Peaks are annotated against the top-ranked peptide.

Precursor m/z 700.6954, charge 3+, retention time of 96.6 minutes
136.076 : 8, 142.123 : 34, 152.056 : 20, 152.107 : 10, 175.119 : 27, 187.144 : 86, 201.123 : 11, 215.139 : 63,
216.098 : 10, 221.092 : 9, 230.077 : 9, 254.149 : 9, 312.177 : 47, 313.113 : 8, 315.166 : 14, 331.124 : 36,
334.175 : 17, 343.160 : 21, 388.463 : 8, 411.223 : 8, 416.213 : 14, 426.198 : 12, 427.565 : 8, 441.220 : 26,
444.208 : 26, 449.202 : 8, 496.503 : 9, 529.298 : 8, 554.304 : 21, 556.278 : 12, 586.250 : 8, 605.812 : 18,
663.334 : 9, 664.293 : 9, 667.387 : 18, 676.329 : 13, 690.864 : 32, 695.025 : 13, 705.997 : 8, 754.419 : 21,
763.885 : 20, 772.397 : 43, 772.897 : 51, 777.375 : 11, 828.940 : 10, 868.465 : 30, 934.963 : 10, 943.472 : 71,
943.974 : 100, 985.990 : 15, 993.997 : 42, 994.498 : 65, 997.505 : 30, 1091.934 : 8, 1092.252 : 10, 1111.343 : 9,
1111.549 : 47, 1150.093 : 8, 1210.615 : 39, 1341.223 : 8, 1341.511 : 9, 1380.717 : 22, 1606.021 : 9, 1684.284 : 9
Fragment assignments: 175.119: y1; 312.177: y2; 441.220: y3; 554.304: y4; 667.387: y5; 754.419: y6; 868.465: y7; 997.505: y8; 1111.549: y9; 556.278: y9++; 1210.615: y10; 605.812: y10++; 1380.717: y12; 690.864: y12++; 772.397: y13++; 828.940: y14++; 943.472: y17++; 993.997: y18++; 215.139: b2; 444.208: b5; 777.375: b8; 763.885: y13-NH3++; 934.963: y17-NH3++; 254.149: b3-H2O; 426.198: b5-H2O; 187.144: a2; 416.213: a5; 695.025: precursor-NH3+++; 201.123: internal SL; 216.098: internal TGG; 221.092: internal YG; 230.077: internal GGD; 313.113: internal ENS-H2O; 315.166: internal NSL; 331.124: internal ENS; 334.175: internal IYG; 343.160: internal VNE; 449.202: internal GDIY; 136.076: imm Y; 772.897: y13++ isotope; 943.974: y17++ isotope; 994.498: y18++ isotope
Best match: ITGGDIYGIVNENSLIEHR [very strong, 99%]
PTMs: none
Protein: H(+)-transporting two-sector ATPase (CHLRE_10g461050v5, A8I164)
Residues: 140-158
Species: Chlamydomonas reinhardtii
Observed mass: 2099.064 Da
Residues the ladder does not order: G3-D5

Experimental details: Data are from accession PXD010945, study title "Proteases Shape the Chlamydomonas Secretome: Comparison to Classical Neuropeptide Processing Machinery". The biological source of the sample is Chlamydomonas reinhardtii. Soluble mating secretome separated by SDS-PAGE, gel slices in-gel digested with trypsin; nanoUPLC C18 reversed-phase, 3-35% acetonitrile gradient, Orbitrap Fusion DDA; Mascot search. The sample: material: soluble secretome of mating gametes; extract: SDS-PAGE gel slice, tryptic digest. The enzyme used for digestion was trypsin. Which instrument? Orbitrap Fusion.